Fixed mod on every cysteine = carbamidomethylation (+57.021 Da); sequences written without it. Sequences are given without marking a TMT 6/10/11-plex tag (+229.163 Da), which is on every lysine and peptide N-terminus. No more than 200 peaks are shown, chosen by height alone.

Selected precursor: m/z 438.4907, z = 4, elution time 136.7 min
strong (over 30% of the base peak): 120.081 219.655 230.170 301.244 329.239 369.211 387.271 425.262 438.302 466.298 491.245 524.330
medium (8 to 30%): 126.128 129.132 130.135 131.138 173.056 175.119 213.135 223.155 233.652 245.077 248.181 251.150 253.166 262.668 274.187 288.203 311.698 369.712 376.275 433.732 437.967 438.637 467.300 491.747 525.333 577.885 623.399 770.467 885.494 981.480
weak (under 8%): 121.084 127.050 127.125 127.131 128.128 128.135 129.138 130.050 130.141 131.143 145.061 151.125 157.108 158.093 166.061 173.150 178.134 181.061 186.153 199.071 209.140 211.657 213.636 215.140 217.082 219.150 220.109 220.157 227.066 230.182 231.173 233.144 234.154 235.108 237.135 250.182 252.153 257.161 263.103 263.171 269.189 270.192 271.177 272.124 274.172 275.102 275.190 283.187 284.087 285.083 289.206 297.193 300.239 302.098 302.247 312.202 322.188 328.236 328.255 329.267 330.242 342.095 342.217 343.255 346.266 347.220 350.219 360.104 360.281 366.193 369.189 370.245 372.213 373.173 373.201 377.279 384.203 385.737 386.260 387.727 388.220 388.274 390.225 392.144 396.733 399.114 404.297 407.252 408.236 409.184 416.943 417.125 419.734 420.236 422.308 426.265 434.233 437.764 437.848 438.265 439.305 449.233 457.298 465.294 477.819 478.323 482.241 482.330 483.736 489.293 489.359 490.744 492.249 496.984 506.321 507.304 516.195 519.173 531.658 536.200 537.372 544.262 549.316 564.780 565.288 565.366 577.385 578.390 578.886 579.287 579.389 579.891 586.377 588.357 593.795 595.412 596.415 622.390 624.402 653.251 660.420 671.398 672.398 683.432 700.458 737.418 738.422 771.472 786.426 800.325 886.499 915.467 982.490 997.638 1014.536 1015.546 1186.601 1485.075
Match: VHVGDEDFVHLRV
Probability correct: 0.99
PTMs: only the fixed ones
Elemental formula: C76[13C]4H124N21[15N]O22
Calculated mass: 1749.9365 Da
Explained intensity: 68%
Backbone bonds with an ion: 11 of 12
From protein: Cystatin-B (CSTB, P04080)
Taxon: Homo sapiens
Termini: one end was not made by the enzyme
Residues the ladder does not order: R12-V13
Matched peaks:
  120.081 imm(F)
  121.084 imm(F) M+1
  126.128 tag reporter
  127.125 tag reporter
  127.131 tag reporter
  128.128 tag reporter
  128.135 tag reporter
  129.132 tag reporter
  129.138 tag reporter
  130.135 tag reporter
  130.141 tag reporter
  131.138 tag reporter
  131.143 tag reporter
  145.061 internal GD-CO
  173.056 internal GD
  209.140 internal HV-CO
  217.082 internal DE-CO
  223.155 internal HL-CO
  227.066 internal DE-H2O
  230.170 cleaved tag
  231.173 cleaved tag M+1
  233.652 b2++
  234.154 b2++ M+1
  235.108 internal DF-CO
  237.135 internal HV
  245.077 internal DE
  251.150 internal HL
  252.153 internal HL M+1
  257.161 y2-NH3
  262.668 y4++
  263.103 internal DF
  263.171 y4++ M+1
  270.192 internal LR
  272.124 internal VGD
  274.187 y2
  275.190 y2 M+1
  283.187 b3++
  284.087 internal GDE-H2O
  301.244 a1
  302.098 internal GDE
  302.247 a1 M+1
  311.698 b4++
  312.202 b4++ M+1
  329.239 b1
  330.242 b1 M+1
  342.095 internal DED-H2O
  350.219 internal VHL
  360.104 internal DED
  369.211 b5++
  369.712 b5++ M+1
  370.245 y3-NH3
  384.203 internal FVH
  385.737 y6++
  387.271 y3
  388.274 y3 M+1
  392.144 internal EDF
  407.252 internal HLR
  409.184 internal HVGD
  417.125 internal GDED
  433.732 b6++
  434.233 b6++ M+1
  466.298 b2
  467.300 b2 M+1
  482.241 b7-H2O++
  491.245 b7++
  491.747 b7++ M+1
  492.249 b7++ M+2
  506.321 y4-H2O
  507.304 y4-NH3
  524.330 y4
  525.333 y4 M+1
  537.372 a3
  564.780 b8++
  565.366 b3
  593.795 y10++
  622.390 b4
  623.399 y5
  624.402 y5 M+1
  737.418 b5
  738.422 b5 M+1
  770.467 y6
  771.472 y6 M+1
  885.494 y7
  886.499 y7 M+1
  981.480 b7
  982.490 b7 M+1
  1014.536 y8
  1015.546 y8 M+1

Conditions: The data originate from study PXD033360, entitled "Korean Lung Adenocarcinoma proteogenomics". Biological source: Homo sapiens. Experimental condition: material: lung tissue; clinical group: never-smoker lung adenocarcinoma without EGFR or ALK alteration; extract: tryptic peptides, high-pH reversed-phase fraction, global proteome; fraction: 8. Digestion of the proteins employed trypsin. Instrument and fragmentation method: Q Exactive, HCD.